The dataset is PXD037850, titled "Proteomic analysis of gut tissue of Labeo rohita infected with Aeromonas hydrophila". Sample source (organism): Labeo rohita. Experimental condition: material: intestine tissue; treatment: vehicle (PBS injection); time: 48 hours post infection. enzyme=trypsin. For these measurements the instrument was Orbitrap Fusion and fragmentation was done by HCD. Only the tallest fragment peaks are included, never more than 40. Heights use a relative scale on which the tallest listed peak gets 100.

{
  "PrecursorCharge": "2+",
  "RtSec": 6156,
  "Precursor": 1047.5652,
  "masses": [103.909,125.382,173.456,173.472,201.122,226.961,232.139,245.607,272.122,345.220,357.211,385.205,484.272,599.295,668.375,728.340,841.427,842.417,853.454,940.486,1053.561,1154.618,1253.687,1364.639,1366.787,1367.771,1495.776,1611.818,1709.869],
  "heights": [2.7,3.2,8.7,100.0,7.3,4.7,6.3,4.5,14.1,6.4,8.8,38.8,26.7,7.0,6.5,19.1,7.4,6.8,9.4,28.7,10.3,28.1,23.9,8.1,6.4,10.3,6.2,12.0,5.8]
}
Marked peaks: 201.122 internal-VT, 232.139 y2, 272.122 b2, 345.220 y3, 357.211 a3, 385.205 b3, 484.272 b4, 599.295 b5, 668.375 y6, 728.340 b6, 841.427 b7, 853.454 y8, 940.486 b8, 1053.561 y10, 1154.618 b10, 1253.687 y12, 1366.787 y13, 1709.869 y16
Sequence: [Carbamyl]-IDIVDELVTLSGQHSVIGR
Assignment confidence: 0.90
Next best: none in contention
Mods: carbamylation on the N-terminus; Error: +2.0 ppm; Backbone bonds with an ion: 13 of 18; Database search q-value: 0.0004; Species: Labeo rohita